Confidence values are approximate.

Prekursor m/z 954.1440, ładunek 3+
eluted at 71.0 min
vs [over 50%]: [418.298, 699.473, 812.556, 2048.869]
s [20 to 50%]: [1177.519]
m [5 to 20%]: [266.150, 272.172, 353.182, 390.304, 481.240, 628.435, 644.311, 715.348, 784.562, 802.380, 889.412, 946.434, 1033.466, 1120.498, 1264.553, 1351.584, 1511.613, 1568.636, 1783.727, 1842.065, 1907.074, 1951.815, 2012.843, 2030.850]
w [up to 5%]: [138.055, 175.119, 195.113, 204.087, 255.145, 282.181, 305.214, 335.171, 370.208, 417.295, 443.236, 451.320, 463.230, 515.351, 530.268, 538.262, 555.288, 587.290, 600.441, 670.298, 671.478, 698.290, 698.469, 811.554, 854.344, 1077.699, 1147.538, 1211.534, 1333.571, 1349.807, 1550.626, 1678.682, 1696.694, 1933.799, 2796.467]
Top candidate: (+304.21)-LPLALPPASQGC(+57.02)SSGSSGSSAGGSGNPR
How sure: 99%
Alternative assignments: none
Modifications: a TMTpro tag on the N-terminus and carbamidomethylation on C12
Formula: C111[13C]7H195N35[15N]2O43S
Calculated mass: 2859.4106 Da
Bond coverage: 25 of 27
Observed mass: 2859.410 Da
Peak assignments: b5+ = 812.56; y23+ = 2048.87; b4+ = 699.47; b1+ = 418.30; y14+ = 1177.52; b3+ = 628.44; y23-H2O+ = 2030.85; y18+ = 1568.64; y16+ = 1351.58; y12+ = 1033.47; y15+ = 1264.55; y11+ = 946.43; y7+ = 644.31; y2+ = 272.17; y22+ = 1951.82; y13+ = 1120.50; internal PPA = 266.15; y9+ = 802.38; a5+ = 784.56; y8+ = 715.35; a1+ = 390.30; y17+ = 1511.61; internal PPASQ = 481.24; internal PPAS = 353.18; y10+ = 889.41; y20+ = 1783.73; y4+ = 443.24; a4+ = 671.48; tag ion = 305.21; y19+ = 1696.69; y1+ = 175.12; y2-NH3+ = 255.15; internal PPASQG = 538.26; b2+ = 515.35; y6+ = 587.29; a3+ = 600.44; y22-H2O+ = 1933.80; y5+ = 530.27; internal PP = 195.11; y19-H2O+ = 1678.68; b11+ = 1349.81; internal PLA = 282.18; y16-H2O+ = 1333.57; b8+ = 1077.70; y18-H2O+ = 1550.63

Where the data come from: The sample was obtained from Rattus norvegicus. Sample conditions: material: hippocampus; time: young adult (8 weeks old at start); tmt mix: ethanol gavage and water gavage rats; fraction: 15. Proteins were proteolysed with trypsin. Spectrometer: Q Exactive HF.